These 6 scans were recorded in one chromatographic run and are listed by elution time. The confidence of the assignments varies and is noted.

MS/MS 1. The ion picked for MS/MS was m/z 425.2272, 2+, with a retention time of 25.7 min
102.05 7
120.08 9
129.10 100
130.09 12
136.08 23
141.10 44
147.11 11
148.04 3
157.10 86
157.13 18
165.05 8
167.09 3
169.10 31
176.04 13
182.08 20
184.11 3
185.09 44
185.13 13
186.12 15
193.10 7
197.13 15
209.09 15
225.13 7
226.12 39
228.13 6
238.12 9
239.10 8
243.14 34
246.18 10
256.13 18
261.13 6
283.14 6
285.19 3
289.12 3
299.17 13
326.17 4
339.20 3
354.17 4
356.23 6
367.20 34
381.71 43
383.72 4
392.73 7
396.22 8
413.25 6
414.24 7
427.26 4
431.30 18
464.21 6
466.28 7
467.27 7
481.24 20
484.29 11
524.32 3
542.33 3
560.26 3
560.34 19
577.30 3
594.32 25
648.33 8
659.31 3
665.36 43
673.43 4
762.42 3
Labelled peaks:
| m/z | ion |
|---|---|
| 182.08 | y1+ +Y |
| 239.10 | y2+ +G |
| 367.20 | y3+ +K |
| 481.24 | y4+ +N |
| 594.32 | y5+ +L |
| 665.36 | y6+ +A |
| 381.71 | y7++ +P |
| 185.09 | b2+ +SP |
| 256.13 | b3+ +A |
| 464.21 | y4-NH3+ |
| 577.30 | y5-NH3+ |
| 648.33 | y6-NH3+ |
| 238.12 | b3-H2O+ |
| 157.10 | a2+ |
| 228.13 | a3+ |
| 141.10 | int PA-CO |
| 157.13 | int AL-CO |
| 169.10 | int PA |
| 185.13 | int AL |
| 186.12 | int KG |
| 243.14 | int NK |
| 299.17 | int ALN |
| 356.23 | int LNK |
| 396.22 | int PALN |
| 413.25 | int LNKG |
| 427.26 | int ALNK |
| 524.32 | int PALNK |
| 136.08 | imm. Y |
Hits: {"SPALNKGY": 0.99}
Monoisotopic mass: 848.4392 Da | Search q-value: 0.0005 | Protein match: Small ribosomal subunit protein uS12 (rpsL, P21472) | Stretches of unproven order: none

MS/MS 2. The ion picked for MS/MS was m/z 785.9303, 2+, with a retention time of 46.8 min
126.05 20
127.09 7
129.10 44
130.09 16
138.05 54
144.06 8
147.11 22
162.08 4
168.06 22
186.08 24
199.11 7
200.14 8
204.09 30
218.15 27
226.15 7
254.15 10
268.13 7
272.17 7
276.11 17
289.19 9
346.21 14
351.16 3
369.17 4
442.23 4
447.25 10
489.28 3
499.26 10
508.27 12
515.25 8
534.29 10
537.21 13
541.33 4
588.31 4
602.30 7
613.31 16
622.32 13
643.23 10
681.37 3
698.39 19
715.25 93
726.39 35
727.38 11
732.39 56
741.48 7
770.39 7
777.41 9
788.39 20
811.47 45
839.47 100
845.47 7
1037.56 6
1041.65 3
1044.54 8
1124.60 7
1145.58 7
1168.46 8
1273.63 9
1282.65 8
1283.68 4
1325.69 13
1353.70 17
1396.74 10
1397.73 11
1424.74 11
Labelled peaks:
| m/z | ion |
|---|---|
| 147.11 | y1+ +K |
| 218.15 | y2+ +A |
| 289.19 | y3+ +A |
| 346.21 | y4+ +G |
| 447.25 | y5+ +T |
| 534.29 | y6+ +S |
| 732.39 | y8+ +PT |
| 845.47 | y9+ +I |
| 499.26 | b5+ |
| 613.31 | b6+ +N |
| 726.39 | b7+ +I |
| 839.47 | b8+ +I |
| 1037.56 | b10+ +PT |
| 1124.60 | b11+ +S |
| 1353.70 | b14+ +TGA |
| 1424.74 | b15+ +A |
| 129.10 | y1-H2O+ |
| 130.09 | y1-NH3+ |
| 200.14 | y2-H2O+ |
| 1325.69 | y14-H2O+ |
| 1396.74 | y15-H2O+ |
| 1397.73 | y15-NH3+ |
| 698.39 | a7+ |
| 811.47 | a8+ |
| 777.41 | parent-NH3++ |
| 199.11 | int PT |
| 515.25 | int PTSTGA |
Hits: {"RAAAENIIPTSTGAAK": 0.99}
Monoisotopic mass: 1569.8475 Da | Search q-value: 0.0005 | Protein match: Glyceraldehyde-3-phosphate dehydrogenase 1 (gapA, P09124) | Stretches of unproven order: R1-E5, P9-T10

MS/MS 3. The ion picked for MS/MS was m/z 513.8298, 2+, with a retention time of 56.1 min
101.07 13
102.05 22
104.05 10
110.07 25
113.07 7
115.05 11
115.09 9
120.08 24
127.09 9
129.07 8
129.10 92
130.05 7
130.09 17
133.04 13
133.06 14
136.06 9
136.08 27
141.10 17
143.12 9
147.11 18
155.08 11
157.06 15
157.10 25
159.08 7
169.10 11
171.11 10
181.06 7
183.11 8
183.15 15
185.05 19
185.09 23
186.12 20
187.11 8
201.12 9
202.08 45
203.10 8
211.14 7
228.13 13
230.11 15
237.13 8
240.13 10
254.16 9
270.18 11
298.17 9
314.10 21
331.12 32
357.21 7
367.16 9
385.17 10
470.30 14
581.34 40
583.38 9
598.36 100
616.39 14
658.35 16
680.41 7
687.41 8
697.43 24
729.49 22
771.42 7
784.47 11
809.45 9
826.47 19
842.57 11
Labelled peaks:
| m/z | ion |
|---|---|
| 147.11 | y1+ +K |
| 616.39 | y5+ |
| 729.49 | y6+ +I |
| 842.57 | y7+ +I |
| 185.09 | b2+ +SP |
| 298.17 | b3+ +I |
| 129.10 | y1-H2O+ |
| 130.09 | y1-NH3+ |
| 157.10 | a2+ |
| 270.18 | a3+ |
| 102.05 | imm. E |
Hits: {"SPIIEKVLK": 0.60}

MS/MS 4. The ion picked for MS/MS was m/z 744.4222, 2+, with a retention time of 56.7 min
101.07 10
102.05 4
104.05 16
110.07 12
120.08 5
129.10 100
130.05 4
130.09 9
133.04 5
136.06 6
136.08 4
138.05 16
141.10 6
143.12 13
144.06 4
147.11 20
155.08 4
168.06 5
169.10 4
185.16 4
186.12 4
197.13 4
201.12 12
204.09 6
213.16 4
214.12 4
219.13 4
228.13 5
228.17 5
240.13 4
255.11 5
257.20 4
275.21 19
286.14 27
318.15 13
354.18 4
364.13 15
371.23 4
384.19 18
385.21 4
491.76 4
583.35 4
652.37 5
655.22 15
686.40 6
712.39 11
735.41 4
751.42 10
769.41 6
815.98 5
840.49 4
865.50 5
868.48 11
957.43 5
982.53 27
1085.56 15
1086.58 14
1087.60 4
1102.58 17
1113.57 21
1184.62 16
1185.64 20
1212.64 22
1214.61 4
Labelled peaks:
| m/z | ion |
|---|---|
| 147.11 | y1+ +K |
| 275.21 | y2+ +K |
| 686.40 | y12++ |
| 583.35 | b5+ |
| 712.39 | b6+ +E |
| 769.41 | b7+ +G |
| 385.21 | b7++ |
| 868.48 | b8+ +V |
| 982.53 | b9+ +N |
| 491.76 | b9++ |
| 1113.57 | b10+ +M |
| 1212.64 | b11+ +V |
| 129.10 | y1-H2O+ |
| 130.09 | y1-NH3+ |
| 257.20 | y2-H2O+ |
| 255.11 | b2-NH3+ |
| 354.18 | b3-NH3+ |
| 840.49 | a8+ |
| 1085.56 | a10+ |
| 735.41 | parent-NH3++ |
| 286.14 | int VEG |
| 102.05 | imm. E |
| 104.05 | imm. M |
Hits: {"DRVLVEGVNMVKK selected as M+1": 0.99}
Monoisotopic mass: 1485.8337 Da | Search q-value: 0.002 | Protein match: Large ribosomal subunit protein uL24 (rplX, P0CI78) | Stretches of unproven order: R2-V5

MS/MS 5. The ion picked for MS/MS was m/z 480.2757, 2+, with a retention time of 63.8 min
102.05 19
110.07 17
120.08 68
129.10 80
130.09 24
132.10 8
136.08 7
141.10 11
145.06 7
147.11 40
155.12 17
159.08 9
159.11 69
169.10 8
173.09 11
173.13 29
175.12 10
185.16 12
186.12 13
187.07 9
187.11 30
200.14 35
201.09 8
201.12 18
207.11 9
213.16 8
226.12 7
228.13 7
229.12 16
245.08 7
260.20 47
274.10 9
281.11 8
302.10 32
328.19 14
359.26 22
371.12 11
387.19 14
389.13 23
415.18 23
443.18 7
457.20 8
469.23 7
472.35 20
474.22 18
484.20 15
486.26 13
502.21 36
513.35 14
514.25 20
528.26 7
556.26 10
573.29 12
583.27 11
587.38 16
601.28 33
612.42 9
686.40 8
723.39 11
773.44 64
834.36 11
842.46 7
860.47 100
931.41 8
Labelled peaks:
| m/z | ion |
|---|---|
| 147.11 | y1+ +K |
| 260.20 | y2+ +I |
| 359.26 | y3+ +V |
| 472.35 | y4+ +L |
| 587.38 | y5+ +D |
| 773.44 | y7+ +GE |
| 860.47 | y8+ +S |
| 187.11 | b2+ +VS |
| 601.28 | b6+ |
| 129.10 | y1-H2O+ |
| 130.09 | y1-NH3+ |
| 842.46 | y8-H2O+ |
| 169.10 | b2-H2O+ |
| 226.12 | b3-H2O+ |
| 583.27 | b6-H2O+ |
| 159.11 | a2+ |
| 573.29 | a6+ |
| 274.10 | int SGE |
| 302.10 | int GED |
| 328.19 | int DLV |
| 389.13 | int SGED |
| 415.18 | int GEDL |
| 102.05 | imm. E |
Hits: {"VSGEDLVIK": 0.99}
Monoisotopic mass: 958.5335 Da | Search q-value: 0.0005 | Protein match: RNA-binding protein YlxQ (rulQ, P32729) | Stretches of unproven order: G3-E4

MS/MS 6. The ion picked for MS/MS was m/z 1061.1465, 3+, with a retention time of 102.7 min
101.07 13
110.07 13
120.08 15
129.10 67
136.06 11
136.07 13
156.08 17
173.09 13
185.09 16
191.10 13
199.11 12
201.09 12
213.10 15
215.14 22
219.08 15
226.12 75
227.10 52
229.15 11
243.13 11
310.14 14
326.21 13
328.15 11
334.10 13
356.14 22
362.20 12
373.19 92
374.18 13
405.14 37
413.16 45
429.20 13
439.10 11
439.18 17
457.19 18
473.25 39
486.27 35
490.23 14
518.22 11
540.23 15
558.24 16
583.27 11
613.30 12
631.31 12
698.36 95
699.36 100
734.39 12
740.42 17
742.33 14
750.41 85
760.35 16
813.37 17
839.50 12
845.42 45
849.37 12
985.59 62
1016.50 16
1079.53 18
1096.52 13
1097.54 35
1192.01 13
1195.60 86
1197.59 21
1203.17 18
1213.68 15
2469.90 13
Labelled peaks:
| m/z | ion |
|---|---|
| 191.10 | y2+ +TA |
| 849.37 | y8+ |
| 219.08 | b2+ +M[Oxidation]A |
| 334.10 | b3+ +D |
| 405.14 | b4+ +A |
| 518.22 | b5+ +I |
| 631.31 | b6+ +L |
| 760.35 | b7+ +E |
| 173.09 | y2-H2O+ |
| 613.30 | b6-H2O+ |
| 742.33 | b7-H2O+ |
| 813.37 | b8-H2O+ |
| 490.23 | a5+ |
| 101.07 | imm. Q |
Hits: {"M[Oxidation]ADAILEAKQGEEEAEVAEETAPETETTTA selected as M+1": 0.90}
Monoisotopic mass: 3179.4187 Da | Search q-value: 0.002 | Protein match: Small ribosomal subunit protein uS2 (rpsB, P21464) | Stretches of unproven order: M1-A2, A8-A22, P23-T28, T29-A30

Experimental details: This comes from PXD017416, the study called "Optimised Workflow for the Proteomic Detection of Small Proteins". The origin of the sample is Bacillus subtilis subsp. subtilis str. 168. The sample: strain: 168 trp+; material: cells (intracellular proteins); extract: Lys-C digest; method: Q Exactive, HCD. Fragmentation technique: HCD.